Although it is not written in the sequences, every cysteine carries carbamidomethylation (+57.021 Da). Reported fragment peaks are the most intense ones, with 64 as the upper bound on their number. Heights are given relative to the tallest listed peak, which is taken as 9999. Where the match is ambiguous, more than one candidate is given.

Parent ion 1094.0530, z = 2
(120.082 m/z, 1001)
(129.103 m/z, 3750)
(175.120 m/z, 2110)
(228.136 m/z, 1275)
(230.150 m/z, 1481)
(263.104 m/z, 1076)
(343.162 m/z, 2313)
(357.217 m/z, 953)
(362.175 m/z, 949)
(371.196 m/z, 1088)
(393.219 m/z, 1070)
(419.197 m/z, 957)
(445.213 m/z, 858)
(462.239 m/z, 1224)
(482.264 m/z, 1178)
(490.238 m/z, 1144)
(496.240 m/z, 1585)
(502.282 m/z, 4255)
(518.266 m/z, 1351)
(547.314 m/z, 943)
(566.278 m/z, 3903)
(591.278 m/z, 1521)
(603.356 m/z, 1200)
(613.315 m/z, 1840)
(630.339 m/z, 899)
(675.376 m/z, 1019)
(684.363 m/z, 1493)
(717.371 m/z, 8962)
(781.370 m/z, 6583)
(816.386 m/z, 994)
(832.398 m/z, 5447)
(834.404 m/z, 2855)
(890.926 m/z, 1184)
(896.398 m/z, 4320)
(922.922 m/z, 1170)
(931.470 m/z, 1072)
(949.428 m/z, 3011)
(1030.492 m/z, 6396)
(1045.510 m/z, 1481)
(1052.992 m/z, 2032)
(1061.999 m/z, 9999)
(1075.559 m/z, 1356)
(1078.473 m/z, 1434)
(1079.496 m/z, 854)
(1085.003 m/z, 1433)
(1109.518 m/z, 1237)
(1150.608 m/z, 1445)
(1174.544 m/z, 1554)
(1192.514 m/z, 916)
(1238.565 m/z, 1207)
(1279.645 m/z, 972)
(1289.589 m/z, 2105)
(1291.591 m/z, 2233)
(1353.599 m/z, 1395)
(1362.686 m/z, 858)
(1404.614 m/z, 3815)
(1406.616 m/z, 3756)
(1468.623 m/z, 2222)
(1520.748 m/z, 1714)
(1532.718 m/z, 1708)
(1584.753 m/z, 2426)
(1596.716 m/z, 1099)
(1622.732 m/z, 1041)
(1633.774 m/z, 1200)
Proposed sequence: LKDFVSAM[Oxidation]ESSSTIQSEIAK
Reliability: 90%
Modifications: oxidation on M8
Explained intensity: 11%
Bonds covered: 6 of 19
Neutral mass: 2186.091 Da
Order not shown by the fragments: L1-D3, F4-V5, S6-M8, S10-I14, S16-K20
Peak identities:
y5	547.31
y6	675.38
y11	1150.61
y12	1279.65
y15	1584.75
b3	357.22
b5	603.36
y1-H2O	129.10
y13-CH4SO	1362.69
imm F	120.08

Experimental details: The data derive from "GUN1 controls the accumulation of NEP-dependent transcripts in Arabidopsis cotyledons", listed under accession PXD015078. The sample derives from Arabidopsis thaliana. Recorded for this sample: strain: Col-0; genotype: wild type; material: seedlings (cotyledons); treatment: none (no lincomycin); time: 6 days after sowing; extract: soluble protein fraction. The sample was digested using trypsin. The spectra were recorded on Q Exactive.